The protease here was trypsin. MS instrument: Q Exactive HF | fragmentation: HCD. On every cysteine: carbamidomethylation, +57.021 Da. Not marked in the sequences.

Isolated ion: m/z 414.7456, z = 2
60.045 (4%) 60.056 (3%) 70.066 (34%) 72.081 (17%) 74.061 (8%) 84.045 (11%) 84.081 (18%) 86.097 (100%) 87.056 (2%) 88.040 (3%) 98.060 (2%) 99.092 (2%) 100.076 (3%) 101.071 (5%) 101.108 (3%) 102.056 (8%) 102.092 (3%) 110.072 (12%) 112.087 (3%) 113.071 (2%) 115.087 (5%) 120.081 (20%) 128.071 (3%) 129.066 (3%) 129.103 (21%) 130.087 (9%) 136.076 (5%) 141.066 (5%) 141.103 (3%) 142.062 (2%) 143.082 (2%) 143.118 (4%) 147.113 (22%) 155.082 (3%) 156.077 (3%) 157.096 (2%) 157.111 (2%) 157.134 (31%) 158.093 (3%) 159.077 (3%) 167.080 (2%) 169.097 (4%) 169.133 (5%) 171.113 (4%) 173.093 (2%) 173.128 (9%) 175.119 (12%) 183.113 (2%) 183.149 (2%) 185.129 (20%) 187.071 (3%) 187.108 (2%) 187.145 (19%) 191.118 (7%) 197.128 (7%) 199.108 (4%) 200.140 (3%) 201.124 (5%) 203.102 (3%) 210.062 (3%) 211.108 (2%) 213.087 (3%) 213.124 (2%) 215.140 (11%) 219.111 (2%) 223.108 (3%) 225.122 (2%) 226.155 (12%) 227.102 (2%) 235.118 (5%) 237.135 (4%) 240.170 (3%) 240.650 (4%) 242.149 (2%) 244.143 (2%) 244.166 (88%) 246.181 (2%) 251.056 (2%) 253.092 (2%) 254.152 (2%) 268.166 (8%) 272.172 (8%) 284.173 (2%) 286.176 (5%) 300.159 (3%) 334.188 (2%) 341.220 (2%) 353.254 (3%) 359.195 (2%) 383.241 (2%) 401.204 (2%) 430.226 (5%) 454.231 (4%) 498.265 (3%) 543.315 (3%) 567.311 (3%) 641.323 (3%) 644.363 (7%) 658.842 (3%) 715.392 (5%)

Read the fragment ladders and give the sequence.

For the precursor at m/z 414.7456 in charge state 2+, the neutral mass is 827.477 Da.

y fragments, read from the C-terminus, starting with one water and one proton (19.018):
y1 147.113: +128.095 = K
y2 244.166: +97.053 = P
y3 359.195: +115.029 = D
y4 430.226: +71.031 = A
y5 543.315: +113.089 = L/I
y6 644.363: +101.048 = T
y7 715.392: +71.029 = A
MH+ exceeds the last y ion by 113.09, corresponding to L/I

b series, read from the N-terminus, starting from a proton (1.007):
b2 185.129: +184.122 = maybe A + L/I; order not shown
b3 286.176: +101.047 = T

The peptide LATIADPK is the match, with a theoretical mass of 827.475 Da. Telling L from I takes more than these masses.

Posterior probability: 0.99
Peaks accounted for: 147.113: y1, 244.166: y2, 359.195: y3, 430.226: y4, 543.315: y5, 644.363: y6, 715.392: y7, 185.129: b2, 286.176: b3, 129.103: y1-H2O, 130.087: y1-NH3, 226.155: y2-H2O, 268.166: b3-H2O, 567.311: b6-H2O, 157.134: a2, 155.082: internal AT-H2O, 159.077: internal AD-CO, 173.093: internal AT, 187.071: internal AD, 187.145: internal TI-CO, 197.128: internal TI-H2O, 213.087: internal DP, 215.140: internal TI, 401.204: internal TIAD, 70.066: immonium P, 74.061: immonium T, 84.081: immonium K-NH3, 86.097: immonium L/I, 88.040: immonium D, 101.108: immonium K